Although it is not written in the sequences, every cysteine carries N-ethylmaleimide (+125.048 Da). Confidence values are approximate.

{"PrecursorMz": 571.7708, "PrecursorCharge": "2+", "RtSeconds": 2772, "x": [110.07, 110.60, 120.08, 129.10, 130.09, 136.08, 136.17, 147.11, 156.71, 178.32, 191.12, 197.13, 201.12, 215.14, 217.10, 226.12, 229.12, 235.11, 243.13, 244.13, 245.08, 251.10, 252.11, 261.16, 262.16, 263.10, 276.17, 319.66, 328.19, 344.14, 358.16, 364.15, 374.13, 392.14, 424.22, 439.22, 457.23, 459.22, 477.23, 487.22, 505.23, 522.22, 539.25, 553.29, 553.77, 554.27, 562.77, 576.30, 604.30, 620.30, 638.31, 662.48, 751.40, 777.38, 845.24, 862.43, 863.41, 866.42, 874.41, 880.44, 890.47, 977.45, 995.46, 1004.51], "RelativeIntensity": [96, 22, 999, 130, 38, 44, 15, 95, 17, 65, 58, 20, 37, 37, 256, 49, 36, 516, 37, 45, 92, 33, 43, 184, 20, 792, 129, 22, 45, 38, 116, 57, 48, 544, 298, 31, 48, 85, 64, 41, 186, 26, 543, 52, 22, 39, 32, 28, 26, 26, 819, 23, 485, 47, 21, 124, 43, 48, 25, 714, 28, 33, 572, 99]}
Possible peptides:
#1 FDELVDYNK (almost certain, 99%)
Elemental formula: C52H75N11O18; Explained intensity: 85%; Bond coverage: 8 of 8; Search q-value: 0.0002; Source protein: 1-(5-phosphoribosyl)-5-[(5-phosphoribosylamino)methylideneamino] imidazole-4-carboxamide isomerase (FGENESH: predicted gene_17.61, A0A0K3CRL4); Location: 243-251; Taxon: Rhodotorula toruloides; Observed mass: 1141.527 Da; Order not shown by the fragments: none
Fragment ions:
120.08,imm F
129.10,y1-H2O
130.09,y1-NH3
136.08,imm Y
147.11,y1
215.14,internal EL-CO
235.11,a2
243.13,internal EL
244.13,y2-NH3
245.08,internal DE
261.16,y2
263.10,b2
319.66,y5^2+
328.19,internal LVD
358.16,internal DEL
364.15,a3
374.13,b3-H2O
392.14,b3
424.22,y3
457.23,internal DELV
477.23,a4
487.22,b4-H2O
505.23,b4
522.22,y4-NH3
539.25,y4
562.77,precursor-H2O^2+
576.30,a5
604.30,b5
620.30,y5-H2O
638.31,y5
751.40,y6
862.43,y7-H2O
863.41,y7-NH3
880.44,y7
977.45,y8-H2O
995.46,y8

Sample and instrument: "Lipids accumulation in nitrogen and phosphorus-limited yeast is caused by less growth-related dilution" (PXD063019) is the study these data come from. Species listed for the study: Yarrowia lipolytica and Rhodotorula toruloides. Sample conditions: strain: IFO0880; material: cells; method: label-free data-dependent acquisition, Orbitrap Fusion Lumos. The peptides result from digestion with trypsin. The spectra were recorded with HCD fragmentation.